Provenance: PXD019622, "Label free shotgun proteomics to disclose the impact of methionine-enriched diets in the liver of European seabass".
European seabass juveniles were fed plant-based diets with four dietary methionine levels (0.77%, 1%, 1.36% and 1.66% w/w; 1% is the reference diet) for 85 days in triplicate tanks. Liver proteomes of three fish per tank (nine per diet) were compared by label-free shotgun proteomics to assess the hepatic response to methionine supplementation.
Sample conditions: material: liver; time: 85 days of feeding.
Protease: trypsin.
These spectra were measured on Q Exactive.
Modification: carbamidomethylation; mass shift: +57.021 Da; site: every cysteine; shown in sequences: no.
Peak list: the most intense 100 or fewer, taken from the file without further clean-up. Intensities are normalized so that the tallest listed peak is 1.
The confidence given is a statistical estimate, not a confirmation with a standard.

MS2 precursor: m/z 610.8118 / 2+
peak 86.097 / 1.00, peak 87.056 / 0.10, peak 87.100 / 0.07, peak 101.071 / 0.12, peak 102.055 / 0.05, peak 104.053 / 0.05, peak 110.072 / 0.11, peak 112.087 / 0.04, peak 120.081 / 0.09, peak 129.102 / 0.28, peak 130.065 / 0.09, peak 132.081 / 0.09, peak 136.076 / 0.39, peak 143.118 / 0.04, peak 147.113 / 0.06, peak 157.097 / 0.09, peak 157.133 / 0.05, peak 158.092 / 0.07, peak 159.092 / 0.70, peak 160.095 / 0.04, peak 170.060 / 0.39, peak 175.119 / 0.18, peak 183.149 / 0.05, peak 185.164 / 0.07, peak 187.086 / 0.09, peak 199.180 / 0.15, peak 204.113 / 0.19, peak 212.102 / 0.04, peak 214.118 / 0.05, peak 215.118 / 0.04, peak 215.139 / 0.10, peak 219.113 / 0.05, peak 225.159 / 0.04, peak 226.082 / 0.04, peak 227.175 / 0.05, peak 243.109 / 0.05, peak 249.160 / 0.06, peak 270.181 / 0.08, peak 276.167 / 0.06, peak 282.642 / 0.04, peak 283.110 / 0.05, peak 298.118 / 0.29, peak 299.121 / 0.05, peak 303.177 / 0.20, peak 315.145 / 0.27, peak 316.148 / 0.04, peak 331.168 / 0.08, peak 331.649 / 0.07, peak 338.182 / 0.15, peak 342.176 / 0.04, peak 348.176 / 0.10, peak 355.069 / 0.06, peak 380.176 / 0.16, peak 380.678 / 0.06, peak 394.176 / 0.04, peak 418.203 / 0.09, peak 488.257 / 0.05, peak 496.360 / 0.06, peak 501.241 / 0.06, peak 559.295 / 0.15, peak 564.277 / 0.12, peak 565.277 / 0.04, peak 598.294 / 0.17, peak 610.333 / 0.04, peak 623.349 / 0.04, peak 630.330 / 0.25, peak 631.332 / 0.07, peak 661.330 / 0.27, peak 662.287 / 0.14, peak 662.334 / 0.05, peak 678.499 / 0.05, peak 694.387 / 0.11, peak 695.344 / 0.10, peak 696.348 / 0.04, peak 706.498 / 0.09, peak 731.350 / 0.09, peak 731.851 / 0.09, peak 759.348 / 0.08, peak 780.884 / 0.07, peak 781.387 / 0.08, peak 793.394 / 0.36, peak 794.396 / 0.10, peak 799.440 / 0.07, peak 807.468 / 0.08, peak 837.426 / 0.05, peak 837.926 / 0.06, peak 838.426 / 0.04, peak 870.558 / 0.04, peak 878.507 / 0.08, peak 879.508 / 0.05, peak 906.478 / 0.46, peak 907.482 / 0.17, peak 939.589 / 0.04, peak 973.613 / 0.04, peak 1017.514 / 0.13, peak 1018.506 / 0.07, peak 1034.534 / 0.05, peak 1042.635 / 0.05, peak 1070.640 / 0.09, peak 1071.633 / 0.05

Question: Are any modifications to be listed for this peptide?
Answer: No, none.

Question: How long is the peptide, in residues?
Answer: 10 residues long.

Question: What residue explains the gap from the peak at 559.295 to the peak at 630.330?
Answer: The observed gap, 71.035, agrees with the residue mass of alanine (A), 71.037.

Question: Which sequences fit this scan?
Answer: WQLYAAQNAR, probability 99%

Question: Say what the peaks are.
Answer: imm(L/I) = 86.097 | imm(N) = 87.056 | imm(L/I) 13C = 87.100 | imm(Q) = 101.071 | imm(R-NH3) = 112.087 | imm(Y) = 136.076 | y1-NH3 = 158.092 | imm(W) = 159.092 | imm(W) 13C = 160.095 | y1 = 175.119 | b2-NH3 = 298.118 | b2-NH3 13C = 299.121 | b2 = 315.145 | b2 13C = 316.148 | y4 = 488.257 | y5 = 559.295 | y6 = 630.330 | y6 13C = 631.332 | y7 = 793.394 | y7 13C = 794.396 | y8 = 906.478 | y8 13C = 907.482 | y9-NH3 = 1017.514 | y9 = 1034.534